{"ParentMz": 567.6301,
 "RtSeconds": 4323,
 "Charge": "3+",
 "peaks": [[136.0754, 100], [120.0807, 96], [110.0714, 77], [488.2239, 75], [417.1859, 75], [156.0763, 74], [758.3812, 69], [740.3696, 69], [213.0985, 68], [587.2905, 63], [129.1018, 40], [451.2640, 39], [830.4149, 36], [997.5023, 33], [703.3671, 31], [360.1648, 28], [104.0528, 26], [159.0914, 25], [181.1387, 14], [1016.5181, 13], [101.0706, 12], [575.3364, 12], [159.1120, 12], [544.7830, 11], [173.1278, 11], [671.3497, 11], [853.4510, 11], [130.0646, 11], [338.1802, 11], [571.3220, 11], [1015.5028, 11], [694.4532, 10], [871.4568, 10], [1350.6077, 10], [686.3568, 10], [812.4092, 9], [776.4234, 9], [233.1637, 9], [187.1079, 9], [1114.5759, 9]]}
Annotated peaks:
y(1) +H: 156.0763
y(2) +G: 213.0985
y(3) +F: 360.1648
y(4) +G: 417.1859
y(5) +A: 488.2239
y(6) +V: 587.2905
y(7) +V: 686.3568
y(9) +GS: 830.4149
b(3) +HSI: 338.1802
b(4) +L: 451.2640
b(6) +YG: 671.3497
b(7) +S: 758.3812
b(8) +L: 871.4568
b(10) +GS: 1015.5028
b(11) +V: 1114.5759
y(9)-18: 812.4092
b(7)-18: 740.3696
b(8)-18: 853.4510
b(10)-18: 997.5023
internal SV-28: 159.1120
internal SV: 187.1079
Imm-H: 110.0714
Imm-F: 120.0807
Imm-Y: 136.0754
Sequence: HSILYGSLGSVVAGFGH (0.99)
Modifications: none
Theoretical neutral mass: 1699.8682 Da
Error: +0.2 ppm
Share of listed intensity explained: 80%
Protein match: Cytochrome c oxidase assembly protein COX20, mitochondrial (COX20, Q5RI15)
Species: Homo sapiens
Neutral mass: 1699.868 Da
Order taken from the database: H1-I3, Y5-G6, G9-S10

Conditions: organism=Homo sapiens. Recorded for this sample: extract: diGly (K-epsilon-GG) ubiquitin remnant enrichment; method: triplex SILAC (light/medium/heavy), basic reversed-phase fractionation, Q Exactive; silac mix: light lenalidomide 1 uM, medium lenalidomide 0.1 uM, heavy DMSO; fraction: 7. Peptides were fragmented with HCD.